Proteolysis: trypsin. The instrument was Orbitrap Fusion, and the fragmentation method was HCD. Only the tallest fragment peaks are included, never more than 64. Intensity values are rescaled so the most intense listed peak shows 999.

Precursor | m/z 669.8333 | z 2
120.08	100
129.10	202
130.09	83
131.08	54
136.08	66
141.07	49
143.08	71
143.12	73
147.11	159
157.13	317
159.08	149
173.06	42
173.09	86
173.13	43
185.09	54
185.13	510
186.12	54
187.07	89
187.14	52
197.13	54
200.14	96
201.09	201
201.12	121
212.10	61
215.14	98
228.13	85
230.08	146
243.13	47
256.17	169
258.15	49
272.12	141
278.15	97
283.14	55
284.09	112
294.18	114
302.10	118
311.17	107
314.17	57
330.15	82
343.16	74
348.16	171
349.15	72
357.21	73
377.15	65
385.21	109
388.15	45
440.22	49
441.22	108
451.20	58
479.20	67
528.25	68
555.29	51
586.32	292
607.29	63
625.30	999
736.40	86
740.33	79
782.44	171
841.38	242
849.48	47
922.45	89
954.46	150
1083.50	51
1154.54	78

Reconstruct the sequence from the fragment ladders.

A neutral mass of 1337.652 Da follows from the precursor at m/z 669.8333 with charge 2+.

Take water plus a proton (19.018) as the start and read the y series from the C-terminus:
y1 147.11: +128.09 = K
y2 278.15: +131.04 = M
y3 441.22: +163.07 = Y
y4 528.25: +87.03 = S
y5 625.30: +97.05 = P
y6 740.33: +115.03 = D
y7 841.38: +101.05 = T
y8 954.46: +113.08 = L/I
y9 1083.50: +129.04 = E
y10 1154.54: +71.04 = A
Delta mass, final y ion to intact peptide (MH+): 184.12 = a gap that could be A + L/I

Here is the b series, read from the N-terminus and starting from a proton (1.007):
b2 185.13: +184.12 = a gap that could be A + L/I
b3 256.17: +71.04 = A
b4 385.21: +129.04 = E

From these steps alone: <gap 184.12>AELTDPSYMK. L = Leu or Ile.

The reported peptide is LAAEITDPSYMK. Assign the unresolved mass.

Gap 184.12 -> LA (184.121)
Peptide mass: 1337.654 Da (calculated).

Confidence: confident, 99%
What each peak is:
129.10	y_1-H2O
130.09	y_1-NH3
136.08	imm(Y)
143.08	internal AA
147.11	y_1
157.13	a_2
173.09	internal AE-CO
185.09	internal PS
185.13	b_2
187.14	internal IT-CO
197.13	internal IT-H2O
201.09	internal AE
215.14	internal IT
243.13	internal EI
256.17	b_3
272.12	internal AAE
278.15	y_2
314.17	internal AEI
330.15	internal PSY-H2O
348.16	internal PSY
357.21	a_4
385.21	b_4
441.22	y_3
479.20	internal PSYM
528.25	y_4
607.29	y_5-H2O
625.30	y_5
740.33	y_6
841.38	y_7
954.46	y_8
1083.50	y_9
1154.54	y_10